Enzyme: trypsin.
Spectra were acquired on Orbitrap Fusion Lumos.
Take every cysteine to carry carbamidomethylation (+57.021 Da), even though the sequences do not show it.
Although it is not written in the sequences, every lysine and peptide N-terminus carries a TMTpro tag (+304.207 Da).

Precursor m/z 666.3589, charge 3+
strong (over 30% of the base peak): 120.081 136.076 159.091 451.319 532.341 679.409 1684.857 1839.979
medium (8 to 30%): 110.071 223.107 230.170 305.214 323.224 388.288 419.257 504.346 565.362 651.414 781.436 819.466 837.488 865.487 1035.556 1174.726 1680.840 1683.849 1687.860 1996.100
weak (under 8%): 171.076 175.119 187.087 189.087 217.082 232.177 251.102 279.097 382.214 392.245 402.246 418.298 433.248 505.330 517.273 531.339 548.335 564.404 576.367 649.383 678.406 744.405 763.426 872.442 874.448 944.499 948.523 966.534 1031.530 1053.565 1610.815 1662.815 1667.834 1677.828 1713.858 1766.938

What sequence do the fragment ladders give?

The neutral mass is 1996.055 Da for the 3+ precursor at m/z 666.3589.

Reading the y ions from the C-terminus, with water plus a proton (19.018) as the start:
y1 451.319: +432.301 = K(+304.21)
y2 565.362: +114.043 = N
y4 781.436: +216.074 = a gap that could be D + T, or E + S
y5 944.499: +163.063 = Y
y6 1031.530: +87.031 = S
Whole peptide (MH+) minus the last y ion: 965.53 = a stretch of undetermined residues

b series, N-terminal residue first, counted from a proton (1.007):
b1 419.257: +418.250 = N with the terminal +304.21
b2 532.341: +113.084 = L/I
b3 679.409: +147.068 = F
b4 865.487: +186.078 = W
b5 966.534: +101.047 = T
b6 1053.565: +87.031 = S

That gives NLFWTSY(216.074 Da)NK; these steps do not settle the rest. I and L are not distinguished.

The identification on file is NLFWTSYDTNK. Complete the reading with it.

DT accounts for the 216.074 gap (calc. 216.075).
The peptide's calculated mass is 1996.055 Da.

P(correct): 0.99
Assignments:
- immonium F, 120.081
- immonium Y, 136.076
- immonium W, 159.091
- TS-H2O internal, 171.076
- TS internal, 189.087
- DT internal, 217.082
- SY-CO internal, 223.107
- SY internal, 251.102
- YD internal, 279.097
- cleaved tag, 305.214
- y4-H2O^2+, 382.214
- b1, 419.257
- y1, 451.319
- a2, 504.346
- b2, 532.341
- y2-NH3, 548.335
- y2, 565.362
- y3-NH3, 649.383
- a3, 651.414
- b3, 679.409
- y4-H2O, 763.426
- y4, 781.436
- a4, 837.488
- b4, 865.487
- y5, 944.499
- b5-H2O, 948.523
- b5, 966.534
- y6, 1031.530
- b6-H2O, 1035.556
- b6, 1053.565